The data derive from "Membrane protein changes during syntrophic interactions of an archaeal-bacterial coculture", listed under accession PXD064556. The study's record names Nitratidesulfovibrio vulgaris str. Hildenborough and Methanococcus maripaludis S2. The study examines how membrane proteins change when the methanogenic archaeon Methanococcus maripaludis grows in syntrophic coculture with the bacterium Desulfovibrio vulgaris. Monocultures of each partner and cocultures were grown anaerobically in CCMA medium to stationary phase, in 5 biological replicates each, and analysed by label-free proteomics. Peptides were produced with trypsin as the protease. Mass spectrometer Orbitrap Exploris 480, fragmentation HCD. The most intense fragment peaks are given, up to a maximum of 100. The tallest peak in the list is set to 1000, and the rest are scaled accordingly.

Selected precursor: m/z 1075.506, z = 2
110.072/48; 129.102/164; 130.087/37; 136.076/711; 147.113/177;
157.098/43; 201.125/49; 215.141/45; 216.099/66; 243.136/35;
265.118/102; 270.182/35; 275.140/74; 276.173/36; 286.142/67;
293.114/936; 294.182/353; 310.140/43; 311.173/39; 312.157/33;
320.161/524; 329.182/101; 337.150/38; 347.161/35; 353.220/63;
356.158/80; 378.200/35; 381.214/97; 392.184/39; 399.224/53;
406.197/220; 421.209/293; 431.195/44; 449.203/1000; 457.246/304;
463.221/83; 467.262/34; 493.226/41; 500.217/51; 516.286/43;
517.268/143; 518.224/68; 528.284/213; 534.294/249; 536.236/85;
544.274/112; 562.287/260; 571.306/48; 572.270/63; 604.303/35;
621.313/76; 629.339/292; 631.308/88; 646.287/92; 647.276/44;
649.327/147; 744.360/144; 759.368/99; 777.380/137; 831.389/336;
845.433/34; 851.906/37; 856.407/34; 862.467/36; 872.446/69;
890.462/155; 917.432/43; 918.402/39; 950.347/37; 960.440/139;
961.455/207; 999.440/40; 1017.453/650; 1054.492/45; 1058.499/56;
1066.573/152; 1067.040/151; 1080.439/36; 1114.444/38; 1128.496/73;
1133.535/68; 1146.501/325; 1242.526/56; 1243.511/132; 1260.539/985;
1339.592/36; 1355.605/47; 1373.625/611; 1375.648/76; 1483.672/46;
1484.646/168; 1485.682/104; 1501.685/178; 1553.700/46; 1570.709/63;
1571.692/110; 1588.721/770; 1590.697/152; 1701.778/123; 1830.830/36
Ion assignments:
* 129.102 = a2
* 130.087 = y1-NH3
* 136.076 = Imm-Y
* 147.113 = y1
* 157.098 = b2
* 201.125 = int. IS
* 215.141 = int. EI-CO
* 216.099 = int. SQ
* 243.136 = int. EI
* 265.118 = int. YE-CO
* 276.173 = y2-H2O
* 293.114 = int. YE
* 294.182 = y2
* 311.173 = int. ISQ-H2O
* 320.161 = b3
* 329.182 = int. ISQ
* 392.184 = int. VYE
* 406.197 = int. YEI
* 421.209 = a4
* 431.195 = b4-H2O
* 449.203 = b4
* 457.246 = y3
* 528.284 = y4
* 534.294 = a5
* 544.274 = b5-H2O
* 562.287 = b5
* 629.339 = y5
* 631.308 = b6-H2O
* 649.327 = b6
* 744.360 = y6
* 759.368 = b7-H2O
* 777.380 = b7
* 831.389 = y7
* 862.467 = a8
* 872.446 = b8-H2O
* 890.462 = b8
* 960.440 = y8
* 999.440 = y9-H2O
* 1017.453 = y9
* 1128.496 = y10-H2O
* 1133.535 = b10
* 1146.501 = y10
* 1242.526 = y11-H2O
* 1243.511 = y11-NH3
* 1260.539 = y11
* 1355.605 = y12-H2O
* 1373.625 = y12
* 1483.672 = y13-H2O
* 1484.646 = y13-NH3
* 1501.685 = y13
* 1570.709 = y14-H2O
* 1571.692 = y14-NH3
* 1588.721 = y14
* 1701.778 = y15
* 1830.830 = y16
Putative IDs:
- GVYEISQLNEGESDTAYFK 0.99
Elemental formula: C95H140N22O35
Intensity explained: 81%
Bonds covered: 17 of 18
Source protein: Uncharacterized protein (MMP1021, Q6LYH0)
Position in protein: 81-99
Species: Methanococcus maripaludis
Measured neutral mass: 2148.997 Da
Order not shown by the fragments: G1-V2